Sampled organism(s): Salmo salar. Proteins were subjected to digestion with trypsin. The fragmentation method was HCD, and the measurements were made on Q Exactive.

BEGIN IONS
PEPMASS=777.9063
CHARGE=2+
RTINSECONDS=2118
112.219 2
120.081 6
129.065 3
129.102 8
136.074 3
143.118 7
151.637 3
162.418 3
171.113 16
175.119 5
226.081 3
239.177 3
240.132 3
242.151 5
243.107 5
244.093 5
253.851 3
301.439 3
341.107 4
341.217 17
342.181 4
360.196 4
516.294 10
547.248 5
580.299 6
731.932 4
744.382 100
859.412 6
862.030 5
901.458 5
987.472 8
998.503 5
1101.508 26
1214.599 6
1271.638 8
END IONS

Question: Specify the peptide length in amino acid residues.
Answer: 15 residues in total.

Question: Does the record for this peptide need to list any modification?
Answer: None.

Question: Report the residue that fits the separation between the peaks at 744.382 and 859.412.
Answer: The spacing comes out at 115.030. That corresponds to aspartate (D), residue mass 115.027.

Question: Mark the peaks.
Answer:
- y1, 175.12
- y3, 360.20
- y5, 516.29
- y7, 744.38
- y8, 859.41
- y9, 987.47
- y10, 1101.51
- y11, 1214.60
- y12, 1271.64
- b2, 171.11
- b4, 341.22
- a2, 143.12
- internal-AIG, 242.15
- internal-NQ, 243.11
- internal-QD, 244.09
- internal-GVQG, 342.18

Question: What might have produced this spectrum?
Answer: {"VAIGINQDPMGVQGR": "99%"}

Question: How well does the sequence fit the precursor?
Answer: m/z (calc) = 777.9065; error = -0.2 ppm.